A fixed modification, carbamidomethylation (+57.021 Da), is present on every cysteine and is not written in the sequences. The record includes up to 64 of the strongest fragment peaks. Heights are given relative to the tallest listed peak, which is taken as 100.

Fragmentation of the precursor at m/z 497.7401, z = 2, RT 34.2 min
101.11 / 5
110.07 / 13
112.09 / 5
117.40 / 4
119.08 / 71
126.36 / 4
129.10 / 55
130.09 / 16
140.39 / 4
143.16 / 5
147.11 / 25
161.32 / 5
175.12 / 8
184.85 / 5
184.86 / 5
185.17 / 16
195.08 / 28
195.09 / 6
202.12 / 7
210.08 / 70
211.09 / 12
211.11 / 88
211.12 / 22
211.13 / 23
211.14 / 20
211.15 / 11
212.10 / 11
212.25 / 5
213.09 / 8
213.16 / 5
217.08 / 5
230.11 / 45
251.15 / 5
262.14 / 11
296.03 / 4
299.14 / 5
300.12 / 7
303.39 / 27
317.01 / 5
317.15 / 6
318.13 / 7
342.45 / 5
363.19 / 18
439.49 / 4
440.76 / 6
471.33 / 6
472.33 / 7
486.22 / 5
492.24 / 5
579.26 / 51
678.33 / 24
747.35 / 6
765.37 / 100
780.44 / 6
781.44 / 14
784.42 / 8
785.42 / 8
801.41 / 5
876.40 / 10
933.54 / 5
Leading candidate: TQSVSETDK
Est. probability: 0.99
Other candidates: none in contention
Mods: none
Matched intensity: 43%
Bonds covered: 7 of 8
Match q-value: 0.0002
From protein: Luciferin 4-monooxygenase (pdgy, Q9VXZ8)
Location: 43-51
Species: Drosophila melanogaster
Observed mass: 993.466 Da
Annotated peaks: 101.11 imm(K), 129.10 y1-18, 130.09 y1-17, 147.11 y1, 202.12 a2, 212.10 b2-18, 213.09 b2-17, 230.11 b2, 262.14 y2, 299.14 b3-18, 300.12 b3-17, 317.15 b3, 318.13 int SET, 363.19 y3, 486.22 b5-17, 492.24 y4, 579.26 y5, 678.33 y6, 747.35 y7-18, 765.37 y7, 876.40 y8-17

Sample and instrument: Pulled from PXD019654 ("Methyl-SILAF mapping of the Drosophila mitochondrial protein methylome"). Taxonomy: Drosophila melanogaster. Proteins were cut into peptides with trypsin. These are HCD spectra.